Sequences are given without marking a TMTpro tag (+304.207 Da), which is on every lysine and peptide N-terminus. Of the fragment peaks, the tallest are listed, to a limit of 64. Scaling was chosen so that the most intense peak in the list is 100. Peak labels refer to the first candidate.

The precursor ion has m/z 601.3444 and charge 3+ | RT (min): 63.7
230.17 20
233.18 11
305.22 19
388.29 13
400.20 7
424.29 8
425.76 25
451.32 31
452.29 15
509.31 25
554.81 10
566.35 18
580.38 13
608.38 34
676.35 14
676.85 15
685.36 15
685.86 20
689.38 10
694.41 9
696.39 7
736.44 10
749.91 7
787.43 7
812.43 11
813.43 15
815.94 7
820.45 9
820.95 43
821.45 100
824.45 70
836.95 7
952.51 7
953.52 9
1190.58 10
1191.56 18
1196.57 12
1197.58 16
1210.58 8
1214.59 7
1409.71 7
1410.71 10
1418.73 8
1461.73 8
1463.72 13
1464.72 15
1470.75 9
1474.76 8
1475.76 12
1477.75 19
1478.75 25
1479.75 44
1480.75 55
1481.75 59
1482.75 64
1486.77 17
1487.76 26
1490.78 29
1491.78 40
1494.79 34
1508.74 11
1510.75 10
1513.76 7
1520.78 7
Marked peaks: 451.32 y1 +K; 566.35 y2 +D; 694.41 y3 +Q; 425.76 y4++ +R; 452.29 b1 +F; 509.31 b2 +G; 608.38 b3 +V; 736.44 b4 +Q; 952.51 b6 +TD; 554.81 b7++ +R; 676.35 b9++ +QD; 424.29 a1; 580.38 a3; 305.22 whole tag; 676.85 b9++ 13C
Call: FGVQTDRQDK
Estimated probability: 99%
Theoretical neutral mass: 1800.9979 Da
Error: +7.4 ppm
Bonds covered: 8 of 9
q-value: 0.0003
Stretches of unproven order: T5-D6

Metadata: In terms of species, the sample is from Mus musculus. Conditions of this sample: run type: fraction series; material: hippocampus; fraction: 1. The proteins were cleaved with trypsin. Which instrument and fragmentation? Orbitrap Exploris 480 and HCD.